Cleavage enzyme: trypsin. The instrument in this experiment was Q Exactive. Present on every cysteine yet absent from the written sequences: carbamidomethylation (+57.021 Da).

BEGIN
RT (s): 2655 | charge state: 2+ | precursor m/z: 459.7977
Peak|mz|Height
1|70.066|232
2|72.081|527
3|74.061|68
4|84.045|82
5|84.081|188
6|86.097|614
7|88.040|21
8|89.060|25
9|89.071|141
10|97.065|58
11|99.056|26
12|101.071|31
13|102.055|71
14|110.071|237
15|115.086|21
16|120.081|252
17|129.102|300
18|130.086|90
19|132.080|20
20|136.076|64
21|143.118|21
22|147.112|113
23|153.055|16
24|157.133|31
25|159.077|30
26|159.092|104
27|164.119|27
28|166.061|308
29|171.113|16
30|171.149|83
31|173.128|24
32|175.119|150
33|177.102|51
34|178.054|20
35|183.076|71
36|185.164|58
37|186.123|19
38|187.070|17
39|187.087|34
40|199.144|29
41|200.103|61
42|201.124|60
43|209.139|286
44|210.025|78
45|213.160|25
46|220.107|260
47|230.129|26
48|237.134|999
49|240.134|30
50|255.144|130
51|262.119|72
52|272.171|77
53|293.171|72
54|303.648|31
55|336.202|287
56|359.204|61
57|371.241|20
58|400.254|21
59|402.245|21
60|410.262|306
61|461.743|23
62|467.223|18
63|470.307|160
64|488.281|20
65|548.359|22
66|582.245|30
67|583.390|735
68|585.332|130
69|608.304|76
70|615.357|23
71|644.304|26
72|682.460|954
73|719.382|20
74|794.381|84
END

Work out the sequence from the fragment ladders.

The precursor m/z of 459.7977 at charge 2+ translates to a neutral mass of 917.581 Da.

The y series is read from the C-terminus and starts from water plus a proton (19.018):
y1 175.119: +156.101 = R
y2 272.171: +97.052 = P
y3 371.241: +99.070 = V
y4 470.307: +99.066 = V
y5 583.390: +113.083 = L/I
y6 682.460: +99.070 = V
The gap from the last y ion to the whole peptide (MH+) is 236.13, which corresponds to a gap consistent with H + V

b ladder from the N-terminus, baseline proton = 1.007:
b2 237.134: +236.127 = a gap consistent with H + V
b3 336.202: +99.068 = V
b5 548.359: +212.157 = a gap consistent with L/I + V
Delta (MH+ - H2O - last b): 352.22 = residues left unassigned

Result: [236.127 Da]VLVVPR, incomplete where a mass is shown. I and L are not distinguished.

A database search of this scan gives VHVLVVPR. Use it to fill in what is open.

- VH: calculated 236.127, observed 236.127
Peptide mass: 917.581 Da (calculated).

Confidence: 99%
What each peak is: imm. P at 70.066, imm. V at 72.081, imm. L/I at 86.097, imm. H at 110.071, int. VV-28 at 171.149, y1 at 175.119, int. VL-28 at 185.164, int. VV at 199.144, a2 at 209.139, int. VL at 213.160, b2 at 237.134, y2-17 at 255.144, y2 at 272.171, b3 at 336.202, y3 at 371.241, y7^2 at 410.262, y4 at 470.307, b5 at 548.359, y5 at 583.390, y6 at 682.460